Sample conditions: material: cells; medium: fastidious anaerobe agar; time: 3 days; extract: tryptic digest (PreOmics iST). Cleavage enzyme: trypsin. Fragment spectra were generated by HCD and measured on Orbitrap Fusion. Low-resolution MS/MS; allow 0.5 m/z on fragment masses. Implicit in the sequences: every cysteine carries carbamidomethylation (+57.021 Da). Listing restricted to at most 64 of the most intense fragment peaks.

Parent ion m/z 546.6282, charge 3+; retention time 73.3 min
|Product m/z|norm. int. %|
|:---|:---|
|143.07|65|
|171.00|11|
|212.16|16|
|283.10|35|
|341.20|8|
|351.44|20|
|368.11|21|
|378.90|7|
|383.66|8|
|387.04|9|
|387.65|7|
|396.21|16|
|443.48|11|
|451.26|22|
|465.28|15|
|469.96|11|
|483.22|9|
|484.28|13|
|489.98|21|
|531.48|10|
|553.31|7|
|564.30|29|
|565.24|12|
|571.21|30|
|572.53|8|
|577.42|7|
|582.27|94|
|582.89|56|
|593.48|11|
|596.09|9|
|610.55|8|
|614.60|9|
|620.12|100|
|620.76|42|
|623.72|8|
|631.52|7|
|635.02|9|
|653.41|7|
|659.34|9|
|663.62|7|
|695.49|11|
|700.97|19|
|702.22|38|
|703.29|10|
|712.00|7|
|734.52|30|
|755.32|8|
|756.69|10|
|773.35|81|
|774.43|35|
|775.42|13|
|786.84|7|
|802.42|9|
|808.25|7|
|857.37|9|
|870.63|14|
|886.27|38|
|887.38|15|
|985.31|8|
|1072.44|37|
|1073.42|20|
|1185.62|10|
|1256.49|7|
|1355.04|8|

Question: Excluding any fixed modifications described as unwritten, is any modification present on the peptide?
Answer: No, nothing to report.

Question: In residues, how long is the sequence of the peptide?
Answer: Peptide length = 16 residues.

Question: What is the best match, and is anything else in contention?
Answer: GLPNAISVIAMTEHGK
Estimated probability: 99%

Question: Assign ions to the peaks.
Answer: 143.07 = a2, 171.00 = b2, 341.20 = y3, 387.04 = y7²⁺, 443.48 = y8²⁺, 489.98 = y14³⁺, 553.31 = y5-H2O, 571.21 = y5, 593.48 = y11²⁺, 653.41 = b7, 702.22 = y6, 703.29 = y6+i, 734.52 = y14²⁺, 755.32 = y7-H2O, 773.35 = y7, 774.43 = y7+i, 886.27 = y8, 887.38 = y8+i, 985.31 = y9, 1072.44 = y10, 1073.42 = y10+i, 1185.62 = y11, 1256.49 = y12